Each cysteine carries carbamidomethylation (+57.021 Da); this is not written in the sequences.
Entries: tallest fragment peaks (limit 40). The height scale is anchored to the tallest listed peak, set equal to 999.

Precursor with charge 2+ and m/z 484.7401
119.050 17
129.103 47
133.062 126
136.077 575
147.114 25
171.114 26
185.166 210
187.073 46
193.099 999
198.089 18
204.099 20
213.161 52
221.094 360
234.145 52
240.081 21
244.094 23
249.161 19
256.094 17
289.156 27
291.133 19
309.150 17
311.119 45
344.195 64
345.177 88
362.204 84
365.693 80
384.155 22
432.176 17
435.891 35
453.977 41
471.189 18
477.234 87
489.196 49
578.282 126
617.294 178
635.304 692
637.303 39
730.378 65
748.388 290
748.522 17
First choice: GYLGTDQSK
Chance of being right: 0.99
Other candidates: none
Formula: C41H65N11O16
Calculated monoisotopic mass: 967.4611 Da
Error: +4.7 ppm
Explained intensity: 82%
Source protein: S-formylglutathione hydrolase (ESD, P10768)
Position in protein: 190-198
Organism: Homo sapiens
Neutral mass: 967.466 Da
Residues the ladder does not order: G1-Y2
Annotated peaks: 129.10 -> y1-18, 136.08 -> Y immonium, 147.11 -> y1, 171.11 -> internal LG, 193.10 -> a2, 221.09 -> b2, 234.15 -> y2, 244.09 -> internal DQ, 309.15 -> y6-18^2, 344.20 -> y3-18, 345.18 -> y3-17, 362.20 -> y3, 365.69 -> y7-18^2, 432.18 -> internal TDQS, 477.23 -> y4, 578.28 -> y5, 617.29 -> y6-18, 635.30 -> y6, 730.38 -> y7-18, 748.39 -> y7

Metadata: The sample material stems from Homo sapiens. Fragmentation = HCD.